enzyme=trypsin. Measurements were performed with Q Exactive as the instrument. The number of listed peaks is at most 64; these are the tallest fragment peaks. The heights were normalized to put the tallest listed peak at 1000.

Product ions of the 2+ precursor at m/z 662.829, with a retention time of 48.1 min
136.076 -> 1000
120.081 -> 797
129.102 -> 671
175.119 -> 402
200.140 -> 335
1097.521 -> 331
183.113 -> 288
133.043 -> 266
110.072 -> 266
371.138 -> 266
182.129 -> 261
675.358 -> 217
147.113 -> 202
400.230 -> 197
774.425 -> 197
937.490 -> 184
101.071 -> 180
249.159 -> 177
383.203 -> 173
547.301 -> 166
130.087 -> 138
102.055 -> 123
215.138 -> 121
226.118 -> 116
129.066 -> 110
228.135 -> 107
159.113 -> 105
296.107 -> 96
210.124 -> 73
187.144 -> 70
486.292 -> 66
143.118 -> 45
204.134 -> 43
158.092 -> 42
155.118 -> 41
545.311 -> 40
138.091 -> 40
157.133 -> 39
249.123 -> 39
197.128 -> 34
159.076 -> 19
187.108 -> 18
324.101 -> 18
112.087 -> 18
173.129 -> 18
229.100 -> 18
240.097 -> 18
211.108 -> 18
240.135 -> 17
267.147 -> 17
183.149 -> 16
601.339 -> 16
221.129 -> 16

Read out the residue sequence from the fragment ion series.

At charge 2+, a precursor m/z of 662.829 gives a neutral mass of 1323.643 Da.

y ladder (C-terminus first), start = water + proton (19.018):
y1 175.119: +156.101 = R
y3 400.230: +225.111 = tentatively P + Q, order unknown
y4 547.301: +147.071 = F
y5 675.358: +128.057 = Q
y6 774.425: +99.067 = V
y7 937.490: +163.065 = Y
y8 1097.521: +160.031 = C(+57.02)
Whole peptide (MH+) minus the last y ion: 227.13 = tentatively A + R, or L/I + N, or Q + V, order unknown

From these steps alone: [227.13]C[Carbamidomethyl]YVQF[225.111]R.

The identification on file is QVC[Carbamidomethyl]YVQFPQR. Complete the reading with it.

Gap 227.13 -> QV (227.127)
Gap 225.111 -> PQ (225.111)
Total: 1323.639 Da calculated, 1323.643 Da from the precursor.

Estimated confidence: 0.99
Matched peaks: y1 (175.119) | y3 (400.230) | y4 (547.301) | y5 (675.358) | y6 (774.425) | y7 (937.490) | y8 (1097.521) | b2 (228.135) | y1-NH3 (158.092) | y3-NH3 (383.203) | b2-H2O (210.124) | b2-NH3 (211.108) | b3-NH3 (371.138) | a1 (101.071) | a2 (200.140) | internal PQ (226.118) | internal C[Carbamidomethyl]Y-CO (296.107) | internal C[Carbamidomethyl]Y (324.101) | imm R-NH3 (112.087) | imm F (120.081) | imm C(cam) (133.043) | imm Y (136.076)